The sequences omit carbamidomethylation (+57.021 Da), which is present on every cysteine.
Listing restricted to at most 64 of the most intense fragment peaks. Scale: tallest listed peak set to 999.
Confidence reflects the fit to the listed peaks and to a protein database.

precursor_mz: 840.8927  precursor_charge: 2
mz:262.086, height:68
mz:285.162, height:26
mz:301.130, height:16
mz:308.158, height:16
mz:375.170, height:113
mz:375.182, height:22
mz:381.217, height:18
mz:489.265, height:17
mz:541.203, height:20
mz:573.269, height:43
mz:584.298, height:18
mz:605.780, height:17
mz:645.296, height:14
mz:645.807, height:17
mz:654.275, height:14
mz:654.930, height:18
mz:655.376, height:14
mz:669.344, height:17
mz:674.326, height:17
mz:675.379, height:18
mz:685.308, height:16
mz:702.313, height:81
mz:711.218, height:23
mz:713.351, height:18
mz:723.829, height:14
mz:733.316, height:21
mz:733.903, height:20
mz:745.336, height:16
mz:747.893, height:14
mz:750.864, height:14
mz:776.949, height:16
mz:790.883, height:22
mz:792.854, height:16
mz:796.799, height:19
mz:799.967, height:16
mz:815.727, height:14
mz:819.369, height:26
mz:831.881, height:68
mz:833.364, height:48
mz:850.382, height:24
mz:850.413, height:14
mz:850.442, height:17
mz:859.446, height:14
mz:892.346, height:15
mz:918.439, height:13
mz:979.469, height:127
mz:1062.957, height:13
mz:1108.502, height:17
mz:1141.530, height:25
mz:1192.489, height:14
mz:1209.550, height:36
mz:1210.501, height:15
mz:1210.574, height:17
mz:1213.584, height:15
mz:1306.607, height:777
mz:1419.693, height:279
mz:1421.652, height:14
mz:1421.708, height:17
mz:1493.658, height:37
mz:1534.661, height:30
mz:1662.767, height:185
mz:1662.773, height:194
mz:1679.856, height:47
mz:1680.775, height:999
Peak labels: y9 at 979.47 | y10 at 1108.50 | y11 at 1209.55 | y12 at 1306.61 | y13 at 1419.69 | b2 at 262.09 | b3 at 375.17 | b5 at 573.27 | b6 at 702.31 | b11 at 1210.50 | b14 at 1534.66 | y12-NH3^2+ at 645.30 | b11-H2O at 1192.49 | parent-H2O^2+ at 831.88 | parent at 1680.78
Putative IDs:
  TCLPTEFSCGGPLNK, 0.99
Modified residues: only the fixed ones
Elemental formula: C71H113N19O24S2
Matched intensity: 68%
Precursor neutral mass: 1679.771 Da

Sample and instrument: Recorded for this sample: organism: Oncorhynchus mykiss. Proteolysis: trypsin. MS/MS acquired on timsTOF Pro.